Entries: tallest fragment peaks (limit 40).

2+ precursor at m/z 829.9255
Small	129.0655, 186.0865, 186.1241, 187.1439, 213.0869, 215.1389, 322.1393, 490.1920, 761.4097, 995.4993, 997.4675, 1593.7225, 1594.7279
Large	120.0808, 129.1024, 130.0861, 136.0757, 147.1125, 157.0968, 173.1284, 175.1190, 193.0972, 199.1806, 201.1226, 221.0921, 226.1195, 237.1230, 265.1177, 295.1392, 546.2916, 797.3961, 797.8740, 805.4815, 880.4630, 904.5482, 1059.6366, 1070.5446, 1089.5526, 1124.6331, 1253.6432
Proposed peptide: YGGQEGYVPATYLIK
Est. probability: 90%
Calculated monoisotopic mass: 1657.8352 Da | Mass error: +0.8 ppm | Explained intensity: 45% | Bonds covered: 5 of 14 | From protein: SH3 and PX domain-containing protein 2A (DPMN_067492, A0A9D3YVC5) | Protein positions: 742-756 | Taxon: Dreissena polymorpha
Peak labels: y1-H2O (129.1024), y1-NH3 (130.0861), imm(Y) (136.0757), y1 (147.1125), a2 (193.0972), b2 (221.0921), PATYL internal (546.2916), y7 (805.4815), y8 (904.5482), y10 (1124.6331)

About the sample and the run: Sample from Dreissena polymorpha. Proteins were digested with trypsin. Instrument for these spectra: Q Exactive.